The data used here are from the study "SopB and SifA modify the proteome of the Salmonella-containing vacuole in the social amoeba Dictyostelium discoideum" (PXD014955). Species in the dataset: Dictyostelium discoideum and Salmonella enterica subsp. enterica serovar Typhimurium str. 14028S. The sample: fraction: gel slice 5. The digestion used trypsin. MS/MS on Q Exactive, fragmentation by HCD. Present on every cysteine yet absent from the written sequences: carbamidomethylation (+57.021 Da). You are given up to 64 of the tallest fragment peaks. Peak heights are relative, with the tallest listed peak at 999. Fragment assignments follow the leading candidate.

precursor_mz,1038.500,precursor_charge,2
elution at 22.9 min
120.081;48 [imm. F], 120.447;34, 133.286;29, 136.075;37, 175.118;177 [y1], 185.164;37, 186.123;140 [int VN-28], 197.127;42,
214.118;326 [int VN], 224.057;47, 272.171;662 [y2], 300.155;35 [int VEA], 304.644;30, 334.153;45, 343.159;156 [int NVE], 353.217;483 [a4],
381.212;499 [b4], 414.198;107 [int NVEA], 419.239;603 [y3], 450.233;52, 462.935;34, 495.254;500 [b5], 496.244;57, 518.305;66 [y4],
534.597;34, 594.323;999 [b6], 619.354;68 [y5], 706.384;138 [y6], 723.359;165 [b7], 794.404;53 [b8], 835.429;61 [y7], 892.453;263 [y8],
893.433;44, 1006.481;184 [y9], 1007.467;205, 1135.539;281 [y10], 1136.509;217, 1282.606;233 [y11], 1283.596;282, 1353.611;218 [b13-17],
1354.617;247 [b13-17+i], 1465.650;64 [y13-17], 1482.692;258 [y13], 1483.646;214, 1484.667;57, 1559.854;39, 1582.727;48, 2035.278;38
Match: [Gln->pyro-Glu]-QGLVNVEAFENGESTVFPR
Match confidence: 90%
Modifications: cyclisation to pyroglutamate on the N-terminus
Theoretical neutral mass: 2074.9960 Da
Share of listed intensity explained: 81%
Bond coverage: 15 of 18
Protein's organism: Dictyostelium discoideum
Observed mass: 2074.985 Da